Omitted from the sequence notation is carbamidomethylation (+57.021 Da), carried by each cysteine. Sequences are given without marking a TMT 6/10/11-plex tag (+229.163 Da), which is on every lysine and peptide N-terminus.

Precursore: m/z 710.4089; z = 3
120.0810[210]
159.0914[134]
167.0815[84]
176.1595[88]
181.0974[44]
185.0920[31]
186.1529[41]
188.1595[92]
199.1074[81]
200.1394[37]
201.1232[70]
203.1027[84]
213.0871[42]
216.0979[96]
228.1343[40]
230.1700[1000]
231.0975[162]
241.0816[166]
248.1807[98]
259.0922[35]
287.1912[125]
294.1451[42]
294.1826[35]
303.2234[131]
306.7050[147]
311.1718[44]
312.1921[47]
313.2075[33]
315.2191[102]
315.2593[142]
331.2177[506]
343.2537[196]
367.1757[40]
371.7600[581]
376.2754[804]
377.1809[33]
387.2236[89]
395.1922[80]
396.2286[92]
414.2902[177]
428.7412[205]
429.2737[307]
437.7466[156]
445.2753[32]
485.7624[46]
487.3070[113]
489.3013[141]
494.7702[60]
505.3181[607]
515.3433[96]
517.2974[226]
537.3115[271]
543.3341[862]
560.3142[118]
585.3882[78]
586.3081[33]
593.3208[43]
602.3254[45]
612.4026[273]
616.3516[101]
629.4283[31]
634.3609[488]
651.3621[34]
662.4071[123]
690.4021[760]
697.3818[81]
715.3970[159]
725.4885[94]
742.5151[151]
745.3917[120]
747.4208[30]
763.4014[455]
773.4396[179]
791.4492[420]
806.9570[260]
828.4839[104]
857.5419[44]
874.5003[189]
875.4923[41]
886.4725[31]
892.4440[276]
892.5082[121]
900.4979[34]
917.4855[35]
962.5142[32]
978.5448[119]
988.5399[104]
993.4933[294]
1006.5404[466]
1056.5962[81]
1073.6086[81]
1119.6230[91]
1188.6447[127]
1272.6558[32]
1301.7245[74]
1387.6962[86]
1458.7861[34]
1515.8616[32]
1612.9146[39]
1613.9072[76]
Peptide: TWPTIIDTDDLPRK
Confidence: 90%
Elemental formula: C91[13C]8H159N21[15N]2O28
Calculated monoisotopic mass: 2128.1934 Da
Error: +5.4 ppm
Explained intensity: 40%
Protein match: Disco-interacting protein 2 homolog B (DIP2B, Q9P265)
Residues: 1126-1139
Protein's organism: Homo sapiens
Precursor neutral mass: 2128.205 Da
Residues the ladder does not order: T8-D9, P12-R13
Peaks accounted for:
- 376.2754: y1
- 629.4283: y3
- 315.2191: y3^2
- 742.5151: y4
- 371.7600: y4^2
- 857.5419: y5
- 429.2737: y5^2
- 1073.6086: y7
- 537.3115: y7^2
- 1188.6447: y8
- 1301.7245: y9
- 651.3621: y9^2
- 1515.8616: y11
- 1612.9146: y12
- 806.9570: y12^2
- 331.2177: b1
- 517.2974: b2
- 715.3970: b4
- 828.4839: b5
- 1056.5962: b7
- 1272.6558: b9
- 1387.6962: b10
- 515.3433: y2-NH3
- 612.4026: y3-NH3
- 306.7050: y3-NH3^2
- 725.4885: y4-NH3
- 586.3081: y8-NH3^2
- 697.3818: b4-H2O
- 303.2234: a1
- 489.3013: a2
- 294.1826: internal-PTI-H2O
- 312.1921: internal-PTI
- 159.0914: imm(W)
- 230.1700: cleaved tag
- 1613.9072: y12 isotope

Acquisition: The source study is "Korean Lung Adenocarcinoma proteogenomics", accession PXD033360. The biological material was derived from Homo sapiens. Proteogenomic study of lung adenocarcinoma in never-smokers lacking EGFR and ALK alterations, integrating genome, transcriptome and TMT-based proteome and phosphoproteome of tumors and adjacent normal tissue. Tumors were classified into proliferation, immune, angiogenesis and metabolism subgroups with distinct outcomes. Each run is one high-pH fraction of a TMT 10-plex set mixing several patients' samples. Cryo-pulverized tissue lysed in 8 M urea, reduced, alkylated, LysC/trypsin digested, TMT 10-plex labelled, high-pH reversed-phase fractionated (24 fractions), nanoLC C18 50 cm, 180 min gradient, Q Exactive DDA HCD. Conditions of this sample: material: lung tissue; clinical group: never-smoker lung adenocarcinoma without EGFR or ALK alteration; extract: tryptic peptides, high-pH reversed-phase fraction, global proteome; fraction: 6. The sample was digested using trypsin. The measurements used Q Exactive as the mass spectrometer and HCD for fragmentation.